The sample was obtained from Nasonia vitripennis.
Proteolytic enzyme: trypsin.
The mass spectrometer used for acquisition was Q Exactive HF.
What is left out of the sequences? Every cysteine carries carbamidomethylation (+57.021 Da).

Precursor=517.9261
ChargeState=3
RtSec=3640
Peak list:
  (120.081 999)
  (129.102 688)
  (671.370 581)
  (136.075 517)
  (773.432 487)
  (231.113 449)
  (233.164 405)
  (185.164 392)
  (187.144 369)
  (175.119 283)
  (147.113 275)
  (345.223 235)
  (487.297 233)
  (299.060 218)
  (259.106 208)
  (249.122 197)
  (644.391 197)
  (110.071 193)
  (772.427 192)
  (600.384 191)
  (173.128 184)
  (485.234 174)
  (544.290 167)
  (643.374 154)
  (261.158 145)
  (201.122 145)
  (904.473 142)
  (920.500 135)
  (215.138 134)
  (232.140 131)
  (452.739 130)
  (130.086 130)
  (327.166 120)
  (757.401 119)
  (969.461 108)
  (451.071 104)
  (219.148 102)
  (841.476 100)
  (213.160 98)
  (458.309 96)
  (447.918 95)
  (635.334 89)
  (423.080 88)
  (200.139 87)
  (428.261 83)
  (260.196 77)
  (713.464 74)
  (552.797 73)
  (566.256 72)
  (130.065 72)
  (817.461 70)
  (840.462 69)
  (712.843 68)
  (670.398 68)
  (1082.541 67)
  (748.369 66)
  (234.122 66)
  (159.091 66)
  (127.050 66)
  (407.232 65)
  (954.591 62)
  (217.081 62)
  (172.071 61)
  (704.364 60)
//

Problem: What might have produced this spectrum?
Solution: EFGNSLFNVHM(ox)LK (firm, 99%)

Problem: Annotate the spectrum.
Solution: y1 at 147.113, y2 at 260.196, y3 at 407.232, y4 at 544.290, y6 at 757.401, y7 at 904.473, y7^2 at 452.739, y9^2 at 552.797, y1-H2O at 129.102, y1-NH3 at 130.086, b2-H2O at 259.106, a2 at 249.122, immonium H at 110.071, immonium F at 120.081
Further peaks fit a co-eluting peptide: TIAGKEQLIIGAIAR, 3+, precursor 518.65. Ions: y1 at 175.119, b2 at 215.138, y5 at 487.297, y6 at 600.384, y7 at 713.464, b8 at 841.476